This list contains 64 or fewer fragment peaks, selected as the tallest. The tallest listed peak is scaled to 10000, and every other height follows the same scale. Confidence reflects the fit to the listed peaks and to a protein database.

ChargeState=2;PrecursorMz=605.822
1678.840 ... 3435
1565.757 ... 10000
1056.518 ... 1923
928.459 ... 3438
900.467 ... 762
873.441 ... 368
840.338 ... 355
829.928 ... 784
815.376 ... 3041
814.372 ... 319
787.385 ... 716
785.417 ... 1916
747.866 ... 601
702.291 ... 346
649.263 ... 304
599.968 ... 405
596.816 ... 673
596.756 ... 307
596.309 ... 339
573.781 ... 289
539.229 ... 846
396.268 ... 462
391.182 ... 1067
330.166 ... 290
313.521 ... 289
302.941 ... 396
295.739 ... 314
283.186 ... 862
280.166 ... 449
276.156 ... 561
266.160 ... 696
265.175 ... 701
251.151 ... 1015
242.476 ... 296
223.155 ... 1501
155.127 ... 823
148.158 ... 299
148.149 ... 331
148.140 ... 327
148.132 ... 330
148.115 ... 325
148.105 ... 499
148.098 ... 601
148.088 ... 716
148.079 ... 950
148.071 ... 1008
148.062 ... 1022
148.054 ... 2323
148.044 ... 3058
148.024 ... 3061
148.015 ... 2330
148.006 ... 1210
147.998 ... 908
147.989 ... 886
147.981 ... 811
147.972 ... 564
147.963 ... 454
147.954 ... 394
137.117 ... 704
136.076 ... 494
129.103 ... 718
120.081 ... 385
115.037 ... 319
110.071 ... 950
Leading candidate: R[Label:13C(6)15N(4)]C[Carbamidomethyl]PDYIIQK[Label:13C(6)15N(2)] (confidence 99%)
Modified residues: a heavy SILAC label on R1, carbamidomethylation on C2 and a heavy SILAC label on K9
Chemical formula: C40[13C]12H85N9[15N]6O15S
Calculated mass: 1209.6295 Da
Intensity explained: 25%
Bond coverage: 5 of 8
From protein: Receptor-type tyrosine-protein phosphatase C (PTPRC, P08575)
Labelled peaks:
mz,ion
928.459,b7
815.376,b6
1056.518,b8
283.186,y2
539.229,b4
155.127,y1
900.467,a7
787.385,a6
137.117,y1-H2O
265.175,y2-H2O
266.160,y2-NH3
596.816,precursor-H2O^2+
136.076,imm. Y
396.268,y3
702.291,b5

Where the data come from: This sample is of Homo sapiens origin. The study identifies proteins that interact with PD-1 in Jurkat T cells expressing Twin-Strep-tagged PD-1 after contact with SILAC heavy-labelled Raji B cells, expressing or lacking PD-L1, that present the superantigen SEE. Cells were analysed before stimulation and after 2 min of stimulation, in three independent replicates. Sample conditions: strain: Jurkat T cells with heavy-labelled Raji B cells; material: PD-1-OST affinity-purified complexes from cell lysate; extract: Strep-Tactin affinity purification. Digestion of the proteins employed trypsin. Measured on Orbitrap Fusion Lumos. Processing: isotope clusters collapsed and converted to charge 1; other peaks left as measured.